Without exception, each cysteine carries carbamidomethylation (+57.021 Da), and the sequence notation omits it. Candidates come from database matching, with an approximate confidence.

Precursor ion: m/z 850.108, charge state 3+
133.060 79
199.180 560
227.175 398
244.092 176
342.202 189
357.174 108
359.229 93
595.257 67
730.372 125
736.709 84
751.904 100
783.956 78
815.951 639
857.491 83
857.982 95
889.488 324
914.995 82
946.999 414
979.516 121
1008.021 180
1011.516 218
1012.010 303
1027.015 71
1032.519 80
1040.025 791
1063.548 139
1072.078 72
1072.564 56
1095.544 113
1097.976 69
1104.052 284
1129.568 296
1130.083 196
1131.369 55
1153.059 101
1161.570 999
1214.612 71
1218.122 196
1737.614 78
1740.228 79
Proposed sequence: ILDQGEDFPASEM[Oxidation]TRIARLIEK
Assignment confidence: 0.90
Bond coverage: 8 of 21; Precursor neutral mass: 2547.302 Da; Stretches of unproven order: P9-K22
Fragment ions:
mz,ion
815.951,y14++
889.488,y15++
946.999,y16++
1011.516,y17++
1040.025,y18++
1104.052,y19++
1161.570,y20++
1218.122,y21++
227.175,b2
342.202,b3
783.956,y14-CH4SO++
857.491,y15-CH4SO++
914.995,y16-CH4SO++
979.516,y17-CH4SO++
1095.544,y19-NH3++
1129.568,y20-CH4SO++
1153.059,y20-NH3++
199.180,a2
244.092,int. DQ
357.174,int. LDQ
1012.010,y17++ isotope

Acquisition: Sample from Homo sapiens. Proteolysis: trypsin. Peptides were fragmented with HCD.